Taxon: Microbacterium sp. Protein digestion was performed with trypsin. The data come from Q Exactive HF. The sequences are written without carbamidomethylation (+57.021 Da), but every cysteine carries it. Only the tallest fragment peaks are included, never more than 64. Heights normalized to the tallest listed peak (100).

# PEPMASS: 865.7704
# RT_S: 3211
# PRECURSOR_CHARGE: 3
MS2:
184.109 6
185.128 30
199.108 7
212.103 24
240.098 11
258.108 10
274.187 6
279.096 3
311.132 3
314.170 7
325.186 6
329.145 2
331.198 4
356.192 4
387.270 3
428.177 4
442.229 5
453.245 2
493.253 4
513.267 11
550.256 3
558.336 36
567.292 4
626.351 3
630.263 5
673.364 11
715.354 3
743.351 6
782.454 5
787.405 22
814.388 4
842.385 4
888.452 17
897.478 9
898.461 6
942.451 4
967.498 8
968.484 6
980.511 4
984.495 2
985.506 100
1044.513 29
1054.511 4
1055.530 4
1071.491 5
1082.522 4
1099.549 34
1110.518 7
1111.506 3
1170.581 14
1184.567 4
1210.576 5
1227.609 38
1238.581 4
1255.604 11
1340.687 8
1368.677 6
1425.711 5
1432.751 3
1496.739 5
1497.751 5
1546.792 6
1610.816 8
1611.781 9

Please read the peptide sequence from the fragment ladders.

With a charge of 3+, the precursor at m/z 865.7704 amounts to 2594.289 Da as a neutral molecule.

The y ladder begins at 19.018 (water plus a proton) and is read from the C-terminus:
y2 274.187: +255.169 = a gap that may be R + V (this step gives no order)
y3 387.270: +113.083 = L/I
y5 558.336: +171.066 = a gap that may be G + N (this step gives no order)
y6 673.364: +115.028 = D
y7 787.405: +114.041 = N
y8 888.452: +101.047 = T
y9 985.506: +97.054 = P
y10 1099.549: +114.043 = N
y11 1170.581: +71.032 = A
y12 1227.609: +57.028 = G
y13 1340.687: +113.078 = L/I
Interval from the last y ion to the full peptide (MH+): 1254.61 = an unresolved gap

b ladder (N-terminus first), start = proton (1.007):
b2 185.128: +184.121 = a gap that may be A + L/I (this step gives no order)
b3 314.170: +129.042 = E
b4 442.229: +128.059 = Q
b5 513.267: +71.038 = A
b6 626.351: +113.084 = L/I
b7 782.454: +156.103 = R
b8 897.478: +115.024 = D
b9 1044.513: +147.035 = M(+15.99)
b11 1255.604: +211.091 = a gap that may be N + P (this step gives no order)
b12 1368.677: +113.073 = L/I
b13 1425.711: +57.034 = G
b14 1496.739: +71.028 = A

These singly charged ions give only part of the sequence: [184.121]EQALRDM(ox)[211.091]LGANPTND[171.066]L[255.169]. Read L as L or I.

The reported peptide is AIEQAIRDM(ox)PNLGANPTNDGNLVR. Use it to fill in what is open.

AI weighs 184.121, for the gap of 184.121.
PN weighs 211.096, for the gap of 211.091.
GN weighs 171.064, for the gap of 171.066.
VR weighs 255.170, for the gap of 255.169.
Peptide mass: 2594.287 Da (calculated).

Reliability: almost certain
Peaks accounted for: 985.506 -> y9, 1227.609 -> y12, 558.336 -> y5, 1099.549 -> y10, 185.128 -> b2, 1044.513 -> b9, 212.103 -> internal PN, 787.405 -> y7, 888.452 -> y8, 1170.581 -> y11, 673.364 -> y6, 240.098 -> internal EQ-H2O, 513.267 -> b5, 1255.604 -> b11, 258.108 -> internal EQ, 897.478 -> b8, 967.498 -> y9-H2O, 1340.687 -> y13, 199.108 -> internal PT, 314.170 -> b3, 325.186 -> internal PNL, 968.484 -> y9-NH3, 184.109 -> internal PN-CO, 1368.677 -> b12, 1546.792 -> b15-CH4SO, 274.187 -> y2, 1497.751 -> b14 iso1, 1210.576 -> y12-NH3, 1496.739 -> b14, 782.454 -> b7, 1425.711 -> b13, 442.229 -> b4, 567.292 -> internal PNLGAN, 980.511 -> b9-CH4SO, 493.253 -> y9++, 1238.581 -> b11-NH3, 428.177 -> internal PTND, 356.192 -> internal NLGA, 1082.522 -> y10-NH3, 626.351 -> b6, 311.132 -> internal EQA-H2O, 1432.751 -> b14-CH4SO, 387.270 -> y3, 453.245 -> internal PNLGA, 329.145 -> internal EQA